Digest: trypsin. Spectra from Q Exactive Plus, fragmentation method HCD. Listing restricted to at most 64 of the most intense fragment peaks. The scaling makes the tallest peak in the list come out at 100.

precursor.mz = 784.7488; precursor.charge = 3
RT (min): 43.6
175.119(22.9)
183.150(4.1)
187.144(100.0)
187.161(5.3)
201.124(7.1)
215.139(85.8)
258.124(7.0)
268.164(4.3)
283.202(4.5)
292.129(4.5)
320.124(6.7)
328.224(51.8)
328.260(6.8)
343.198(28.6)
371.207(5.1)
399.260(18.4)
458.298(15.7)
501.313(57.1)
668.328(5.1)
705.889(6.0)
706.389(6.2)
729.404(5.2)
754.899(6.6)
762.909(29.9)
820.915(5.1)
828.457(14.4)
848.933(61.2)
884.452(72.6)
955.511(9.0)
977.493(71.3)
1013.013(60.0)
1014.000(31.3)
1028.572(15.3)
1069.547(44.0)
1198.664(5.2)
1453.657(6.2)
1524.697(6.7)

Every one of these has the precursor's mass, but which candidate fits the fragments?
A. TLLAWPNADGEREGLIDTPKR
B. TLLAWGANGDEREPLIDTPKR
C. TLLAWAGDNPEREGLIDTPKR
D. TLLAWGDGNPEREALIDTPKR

The answer is C.

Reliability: near certain, 99%
Fragment assignments: 175.119 (y1); 501.313 (y4); 1028.572 (y9); 705.889 (y12^2); 762.909 (y13^2); 848.933 (y15^2); 884.452 (y16^2); 977.493 (y17^2); 1013.013 (y18^2); 1069.547 (y19^2); 215.139 (b2); 328.224 (b3); 399.260 (b4); 187.144 (a2); 258.124 (int. AW); 371.207 (int. LAW); 706.389 (y12^2 13C)